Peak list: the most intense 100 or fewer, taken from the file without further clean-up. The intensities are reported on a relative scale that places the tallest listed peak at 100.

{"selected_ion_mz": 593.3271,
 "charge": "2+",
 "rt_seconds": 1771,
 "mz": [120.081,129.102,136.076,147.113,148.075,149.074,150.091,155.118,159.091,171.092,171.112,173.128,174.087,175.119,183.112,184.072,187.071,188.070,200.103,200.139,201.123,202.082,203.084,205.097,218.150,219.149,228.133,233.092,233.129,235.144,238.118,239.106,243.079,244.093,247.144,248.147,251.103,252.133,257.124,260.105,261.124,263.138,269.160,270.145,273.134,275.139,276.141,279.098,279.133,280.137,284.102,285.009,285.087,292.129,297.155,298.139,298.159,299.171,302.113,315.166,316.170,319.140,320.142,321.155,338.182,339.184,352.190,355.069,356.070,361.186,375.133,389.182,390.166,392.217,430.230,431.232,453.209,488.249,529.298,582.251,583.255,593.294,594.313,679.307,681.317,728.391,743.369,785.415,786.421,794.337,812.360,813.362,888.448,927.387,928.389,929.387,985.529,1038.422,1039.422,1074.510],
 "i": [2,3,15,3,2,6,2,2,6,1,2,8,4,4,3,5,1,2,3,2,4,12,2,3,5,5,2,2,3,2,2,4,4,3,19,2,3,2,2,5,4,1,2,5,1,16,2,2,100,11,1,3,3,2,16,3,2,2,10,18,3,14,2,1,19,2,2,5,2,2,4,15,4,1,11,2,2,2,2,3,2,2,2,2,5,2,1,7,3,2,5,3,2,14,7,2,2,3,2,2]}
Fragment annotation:
m/z 147.113: y1+
m/z 218.150: y2+
m/z 430.230: y4+
m/z 728.391: y7+
m/z 785.415: y8+
m/z 985.529: y10+
m/z 201.123: b2+
m/z 529.298: b6+
m/z 129.102: y1-H2O+
m/z 200.139: y2-H2O+
m/z 315.166: y3-H2O+
m/z 183.112: b2-H2O+
m/z 270.145: b3-H2O+
m/z 173.128: a2+
m/z 316.170: y3-H2O+ 13C
m/z 431.232: y4+ 13C
m/z 786.421: y8+ 13C
Assignment: LSSLGAQVPDAK
Confidence in the match: 90%
Other candidates: none
Mods: none
Calculated monoisotopic mass: 1184.6401 Da
Precursor mass error: -0.4 ppm
Backbone bonds with an ion: 7 of 11
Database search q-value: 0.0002
Taxon: Homo sapiens
Precursor neutral mass: 1184.640 Da
Cleavage: one end was not made by the enzyme

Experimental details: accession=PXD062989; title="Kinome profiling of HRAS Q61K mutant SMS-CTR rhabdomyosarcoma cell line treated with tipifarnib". The sample was taken from Homo sapiens. Cell lysates (1 mg protein) enriched on multiplexed kinase inhibitor beads, eluted, reduced/alkylated, trypsin digested, C18 desalted; 120-min nanoLC gradient on 25 cm EASY-Spray C18, Orbitrap Exploris 480 DDA HCD. Sample details: strain: SMS-CTR; material: rhabdomyosarcoma cell line; genotype: HRAS Q61K mutant; extract: multiplexed kinase inhibitor bead enrichment. The protease here was trypsin. Fragmentation method: HCD.